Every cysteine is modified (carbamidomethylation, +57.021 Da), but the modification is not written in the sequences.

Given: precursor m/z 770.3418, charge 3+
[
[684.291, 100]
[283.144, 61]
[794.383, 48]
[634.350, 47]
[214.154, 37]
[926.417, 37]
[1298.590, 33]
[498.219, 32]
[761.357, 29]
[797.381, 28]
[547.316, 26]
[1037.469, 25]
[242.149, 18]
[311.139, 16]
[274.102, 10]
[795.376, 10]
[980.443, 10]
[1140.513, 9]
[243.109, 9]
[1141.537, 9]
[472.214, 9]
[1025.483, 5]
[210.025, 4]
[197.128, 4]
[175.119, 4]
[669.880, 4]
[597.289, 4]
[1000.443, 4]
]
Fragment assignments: 175.119 is y1; 274.102 is internal-SEG; 283.144 is a2; 311.139 is b2; 547.316 is y5; 634.350 is y6; 794.383 is y7; 926.417 is y18^2+; 980.443 is y9; 1037.469 is y10
ID: YFFSSHVSTSEGGECSSTAIR
Estimated confidence: probable
Formula: C98H145N27O36S
Calculated monoisotopic mass: 2308.0066 Da
Backbone bonds with an ion: 8 of 20
From protein: RNA polymerase sigma-54 factor (rpoN, P0A171)
Residues: 421-441
Organism: Pseudomonas putida
Residues the ladder does not order: Y1-F2, S4-E11, G13-E14, S17-I20
Likely also present: QLSADVELPDSAASH/2 at m/z 770.37, with 242.149 is b2; 243.109 is y2; 472.214 is y5; 684.291 is y7; 797.381 is y8; 1025.483 is y10; 1140.513 is y11; 1298.590 is y13

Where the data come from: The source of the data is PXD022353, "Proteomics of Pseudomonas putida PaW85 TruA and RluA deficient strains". Biological source: Pseudomonas putida KT2440. Recorded for this sample: strain: PaW85 (KT2440 isogenic); material: whole cells; genotype: rluA deletion; medium: M9 glucose + casamino acids; time: mid-log phase. The peptides result from digestion with trypsin. Acquisition instrument: LTQ Orbitrap XL.